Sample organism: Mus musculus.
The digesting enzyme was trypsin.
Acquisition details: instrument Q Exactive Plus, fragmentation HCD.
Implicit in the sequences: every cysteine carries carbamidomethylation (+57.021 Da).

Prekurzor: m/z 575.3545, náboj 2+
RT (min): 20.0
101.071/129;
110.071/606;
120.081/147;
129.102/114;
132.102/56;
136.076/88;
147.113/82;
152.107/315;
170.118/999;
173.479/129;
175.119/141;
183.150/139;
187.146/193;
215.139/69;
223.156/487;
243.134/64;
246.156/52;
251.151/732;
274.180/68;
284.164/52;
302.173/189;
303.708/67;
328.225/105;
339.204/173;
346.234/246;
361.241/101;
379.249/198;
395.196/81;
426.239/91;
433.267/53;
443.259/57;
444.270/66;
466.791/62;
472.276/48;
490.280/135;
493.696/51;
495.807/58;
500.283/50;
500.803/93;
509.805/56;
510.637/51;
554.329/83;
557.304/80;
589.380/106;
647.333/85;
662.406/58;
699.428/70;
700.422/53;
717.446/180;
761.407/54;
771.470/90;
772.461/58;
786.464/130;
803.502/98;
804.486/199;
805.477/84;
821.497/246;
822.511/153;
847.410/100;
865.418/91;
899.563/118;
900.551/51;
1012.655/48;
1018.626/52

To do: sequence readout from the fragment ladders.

Precursor neutral mass is 1148.694 Da (m/z 575.3545, charge state 2+).

y series, C-terminal end first, starting from the mass of water plus a proton (19.018):
y1 132.102: +113.084 = L/I
y 346.234: +214.132 = a gap (could be L/I + T, in either order)
y 433.267: +87.033 = S
y 771.470: +338.203 = an unassigned stretch
y 899.563: +128.093 = K
y 1012.655: +113.092 = L/I
End of the y ladder to MH+: 137.05 = H

The b ions, taken from the N-terminus, build up from a proton (1.007):
b2 251.151: +250.144 = a gap (could be H + L/I, in either order)
b3 379.249: +128.098 = K
b5 589.380: +210.131 = a gap (could be L/I + P, in either order)
b6 717.446: +128.066 = Q
b7 804.486: +87.040 = S
b 1018.626: +214.140 = a gap (could be L/I + T, in either order)
Interval from the last b ion to the full peptide (MH+ less H2O): 113.07 = L/I

Reading, N- to C-terminus: HLK[210.131 Da]QS[214.140 Da]L (unresolved stretches are given as masses). L = Leu or Ile.

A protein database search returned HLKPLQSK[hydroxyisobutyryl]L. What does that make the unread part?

210.131: PL, 210.137 by calculation
214.140: K[hydroxyisobutyryl], 214.132 by calculation
The whole peptide comes to 1148.692 Da, against 1148.694 measured.

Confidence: high
Labelled peaks: 251.151 -> b2, 110.071 -> immonium H, 223.156 -> a2, 346.234 -> y2, 804.486 -> b7, 379.249 -> b3, 302.173 -> int. SK[hydroxyisobutyryl], 717.446 -> b6, 339.204 -> int. PLQ, 786.464 -> b7-18, 101.071 -> immonium Q, 899.563 -> y7, 589.380 -> b5, 328.225 -> y2-18, 361.241 -> b3-18, 500.803 -> b8-18^2, 426.239 -> int. PLQS, 771.470 -> y6, 699.428 -> b6-18, 509.805 -> b8^2, 132.102 -> y1, 700.422 -> b6-17, 433.267 -> y3, 1018.626 -> b8, 284.164 -> int. SK[hydroxyisobutyryl]-18, 1012.655 -> y8